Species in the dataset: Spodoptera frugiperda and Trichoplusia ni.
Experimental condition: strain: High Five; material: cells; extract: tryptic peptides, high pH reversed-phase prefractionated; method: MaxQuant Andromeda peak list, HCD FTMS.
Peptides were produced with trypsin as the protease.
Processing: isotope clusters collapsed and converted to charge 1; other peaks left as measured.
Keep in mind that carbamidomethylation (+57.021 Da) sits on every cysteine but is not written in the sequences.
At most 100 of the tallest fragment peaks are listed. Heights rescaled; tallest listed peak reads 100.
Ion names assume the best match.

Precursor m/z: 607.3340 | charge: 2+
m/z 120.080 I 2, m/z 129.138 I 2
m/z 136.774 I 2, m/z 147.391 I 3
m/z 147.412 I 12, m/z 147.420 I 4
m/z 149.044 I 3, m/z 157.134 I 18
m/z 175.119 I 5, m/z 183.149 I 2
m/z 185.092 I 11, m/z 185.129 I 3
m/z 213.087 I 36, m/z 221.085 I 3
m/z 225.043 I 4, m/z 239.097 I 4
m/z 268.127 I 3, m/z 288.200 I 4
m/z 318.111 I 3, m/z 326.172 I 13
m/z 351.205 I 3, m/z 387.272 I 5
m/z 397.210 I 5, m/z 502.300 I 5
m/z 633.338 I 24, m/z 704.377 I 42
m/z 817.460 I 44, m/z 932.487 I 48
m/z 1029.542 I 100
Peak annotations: 175.12: y1; 288.20: y2; 387.27: y3; 502.30: y4; 633.34: y5; 704.38: y6; 817.46: y7; 932.49: y8; 1029.54: y9; 185.13: b2; 397.21: b4; 157.13: a2; 185.09: int. PD-CO; 213.09: int. PD; 318.11: int. AMD; 326.17: int. LPD
Match: ALPDLAMDVLR
Estimated confidence: very high
Formula: C53H92N14O16S; Mass error: -0.2 ppm; Explained intensity: 89%; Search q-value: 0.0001